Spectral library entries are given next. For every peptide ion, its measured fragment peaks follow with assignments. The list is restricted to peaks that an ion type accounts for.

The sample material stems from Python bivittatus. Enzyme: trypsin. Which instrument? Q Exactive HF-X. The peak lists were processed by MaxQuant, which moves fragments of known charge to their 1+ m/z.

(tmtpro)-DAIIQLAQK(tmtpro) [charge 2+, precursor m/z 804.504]
305.214 34 whole tag
420.241 32 b1
451.320 100 y1
491.278 26 b2
579.379 12 y2
604.363 41 b3
650.417 25 y3
717.447 26 b4
763.500 16 y4
845.506 29 b5
891.560 13 y5
958.589 19 b6
1004.643 13 y6
1029.626 15 b7
1607.997 69 precursor
How sure: 99%